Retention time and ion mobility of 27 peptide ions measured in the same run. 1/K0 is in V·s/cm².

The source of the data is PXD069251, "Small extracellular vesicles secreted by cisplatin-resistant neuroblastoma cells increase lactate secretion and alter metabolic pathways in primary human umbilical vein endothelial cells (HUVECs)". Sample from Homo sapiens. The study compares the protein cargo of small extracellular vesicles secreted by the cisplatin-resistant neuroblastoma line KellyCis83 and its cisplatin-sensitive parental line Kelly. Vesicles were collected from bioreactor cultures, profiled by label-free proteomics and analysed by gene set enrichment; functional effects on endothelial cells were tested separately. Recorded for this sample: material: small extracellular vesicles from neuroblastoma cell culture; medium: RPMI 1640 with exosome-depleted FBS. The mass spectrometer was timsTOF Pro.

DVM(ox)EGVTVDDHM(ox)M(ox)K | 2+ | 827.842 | 13.4 min | 1.066
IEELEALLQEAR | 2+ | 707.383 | 44.9 min | 0.967
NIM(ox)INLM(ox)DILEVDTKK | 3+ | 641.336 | 46.2 min | 0.883
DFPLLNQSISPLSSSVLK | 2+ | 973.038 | 53.7 min | 1.159
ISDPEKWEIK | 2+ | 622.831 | 22.4 min | 0.899
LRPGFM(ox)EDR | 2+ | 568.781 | 12.0 min | 0.878
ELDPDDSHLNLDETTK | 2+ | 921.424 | 24.8 min | 1.093
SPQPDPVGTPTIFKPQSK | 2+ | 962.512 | 27.1 min | 1.116
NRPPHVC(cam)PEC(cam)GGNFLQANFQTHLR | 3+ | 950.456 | 28.4 min | 1.115
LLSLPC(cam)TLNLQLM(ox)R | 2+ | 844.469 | 47.0 min | 1.085
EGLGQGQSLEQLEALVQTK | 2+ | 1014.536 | 46.4 min | 1.205
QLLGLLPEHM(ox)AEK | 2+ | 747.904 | 29.5 min | 1.022
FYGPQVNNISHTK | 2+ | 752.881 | 19.1 min | 1.041
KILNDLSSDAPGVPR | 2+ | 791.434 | 25.9 min | 1.029
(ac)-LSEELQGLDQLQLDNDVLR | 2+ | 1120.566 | 52.8 min | 1.231
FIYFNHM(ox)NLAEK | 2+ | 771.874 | 25.8 min | 1.044
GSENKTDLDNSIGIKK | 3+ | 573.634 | 14.1 min | 0.851
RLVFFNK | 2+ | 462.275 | 22.6 min | 0.798
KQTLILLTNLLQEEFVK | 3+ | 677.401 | 54.6 min | 0.908
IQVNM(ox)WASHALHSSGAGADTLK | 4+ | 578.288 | 27.3 min | 0.805
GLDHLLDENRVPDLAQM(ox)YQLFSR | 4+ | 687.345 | 45.5 min | 0.911
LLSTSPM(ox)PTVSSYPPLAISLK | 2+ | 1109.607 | 45.0 min | 1.235
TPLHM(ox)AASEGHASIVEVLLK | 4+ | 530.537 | 33.8 min | 0.855
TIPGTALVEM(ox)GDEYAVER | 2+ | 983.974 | 36.4 min | 1.138
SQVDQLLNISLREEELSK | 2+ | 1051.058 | 40.9 min | 1.242
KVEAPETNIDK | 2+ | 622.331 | 11.9 min | 0.923
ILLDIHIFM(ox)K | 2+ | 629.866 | 42.0 min | 0.953